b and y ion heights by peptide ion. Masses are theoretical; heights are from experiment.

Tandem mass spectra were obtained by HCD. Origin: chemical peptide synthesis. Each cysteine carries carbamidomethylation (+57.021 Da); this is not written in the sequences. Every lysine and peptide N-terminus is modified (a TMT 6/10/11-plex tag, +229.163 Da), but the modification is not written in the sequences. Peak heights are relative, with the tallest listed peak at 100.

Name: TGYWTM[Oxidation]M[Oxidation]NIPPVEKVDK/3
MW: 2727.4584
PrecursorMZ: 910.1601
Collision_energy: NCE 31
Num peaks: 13
376.276 24 y1
474.318 5 y4²⁺
491.303 5 y2
551.303 10 b3
636.900 5 y7²⁺
685.426 100 y8²⁺
737.382 14 b4
838.430 10 b5
985.465 10 b6
1246.543 10 b8
1272.793 10 y7
1359.627 10 b9
1369.846 52 y8

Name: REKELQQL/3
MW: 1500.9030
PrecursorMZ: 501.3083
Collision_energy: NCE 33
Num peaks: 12
132.102 1 y1
193.639 1 b1²⁺
258.161 1 b2²⁺
260.160 1 y2
388.219 1 y3
436.790 1 b3²⁺
494.305 1 y6²⁺
501.303 100 y4
557.853 1 b5²⁺
621.882 1 b6²⁺
685.911 1 b7²⁺
987.604 1 y6

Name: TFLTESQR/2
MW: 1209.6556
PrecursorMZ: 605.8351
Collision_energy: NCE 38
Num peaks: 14
175.119 100 y1
303.178 9 y2
331.218 45 b1
390.210 58 y3
478.286 34 b2
519.252 6 y4
591.370 32 b3
620.300 11 y5
692.418 21 b4
733.384 9 y6
821.461 25 b5
880.452 17 y7
908.493 9 b6
1036.551 8 b7

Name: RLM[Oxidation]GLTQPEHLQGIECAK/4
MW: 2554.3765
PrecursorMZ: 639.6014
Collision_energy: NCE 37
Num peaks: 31
304.175 3 y3²⁺
376.276 32 y1
386.271 2 b1
408.752 2 b5²⁺
447.313 32 y2
459.276 6 b6²⁺
470.257 60 b10³⁺
507.952 10 b11³⁺
523.305 51 b7²⁺
550.638 15 b12³⁺
569.645 22 b13³⁺
571.831 4 b8²⁺
607.344 48 y3
636.353 100 b9²⁺
642.850 3 y9²⁺
650.354 4 b15³⁺
704.882 21 b10²⁺
736.386 56 y4
755.898 2 y11²⁺
761.424 4 b11²⁺
816.496 1 b5
825.453 2 b12²⁺
849.470 14 y5
853.964 3 b13²⁺
906.492 50 y6
910.506 2 b14²⁺
917.544 3 b6
1034.550 18 y7
1045.603 8 b7
1147.634 7 y8
1271.698 6 b9

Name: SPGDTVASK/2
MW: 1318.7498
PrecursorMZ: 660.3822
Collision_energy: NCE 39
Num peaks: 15
317.202 100 b1
376.276 24 y1
463.308 42 y2
471.276 5 b3
502.285 12 y8²⁺
534.345 56 y3
586.303 62 b4
633.413 15 y4
687.351 15 b5
734.461 52 y5
786.419 16 b6
857.457 12 b7
906.509 9 y7
944.489 5 b8
1003.562 80 y8

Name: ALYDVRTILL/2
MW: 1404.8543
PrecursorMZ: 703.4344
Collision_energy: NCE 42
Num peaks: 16
132.102 2 y1
245.186 9 y2
301.207 45 b1
414.291 33 b2
474.279 14 b6²⁺
524.803 4 b7²⁺
577.355 17 b3
581.345 4 b8²⁺
615.419 4 y5
637.887 3 b9²⁺
692.382 100 b4
714.487 90 y6
791.450 12 b5
829.514 4 y7
992.578 5 y8
1105.662 4 y9